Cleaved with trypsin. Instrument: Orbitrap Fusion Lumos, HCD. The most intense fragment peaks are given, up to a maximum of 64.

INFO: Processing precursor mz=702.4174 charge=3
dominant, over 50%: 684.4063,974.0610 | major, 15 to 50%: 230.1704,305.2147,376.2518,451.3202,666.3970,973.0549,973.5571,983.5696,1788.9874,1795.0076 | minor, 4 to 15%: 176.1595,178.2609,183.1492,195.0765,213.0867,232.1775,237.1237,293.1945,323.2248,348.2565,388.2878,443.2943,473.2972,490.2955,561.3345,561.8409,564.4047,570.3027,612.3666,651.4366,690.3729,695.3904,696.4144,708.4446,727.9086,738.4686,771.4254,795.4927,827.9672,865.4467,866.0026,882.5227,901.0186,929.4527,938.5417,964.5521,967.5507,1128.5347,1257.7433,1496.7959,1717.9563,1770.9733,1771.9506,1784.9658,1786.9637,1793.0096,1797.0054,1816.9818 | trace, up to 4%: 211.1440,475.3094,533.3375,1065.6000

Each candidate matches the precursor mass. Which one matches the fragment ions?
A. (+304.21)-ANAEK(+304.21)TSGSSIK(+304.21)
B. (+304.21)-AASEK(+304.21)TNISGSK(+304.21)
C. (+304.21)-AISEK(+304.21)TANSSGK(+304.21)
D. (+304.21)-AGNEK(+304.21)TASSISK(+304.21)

Answer: A
b and y ions with a match: 17 for A, 4 for B, 3 for C and 6 for D.

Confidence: firm
Identified fragments: 451.3202 (y(1)), 376.2518 (b(1)), 305.2147 (whole tag), 983.5696 (y(7)), 882.5227 (y(6)), 690.3729 (b(4)), 795.4927 (y(5)), 490.2955 (b(2)), 564.4047 (y(2)), 771.4254 (b(10)^2), 561.8409 (b(5)^2), 651.4366 (y(3)), 348.2565 (a(1)), 612.3666 (b(6)^2), 561.3345 (b(3)), 738.4686 (y(4)), 708.4446 (y(8)^2), 696.4144 (p-H2O^3), 727.9086 (b(9)^2), 827.9672 (b(11)^2), 533.3375 (a(3))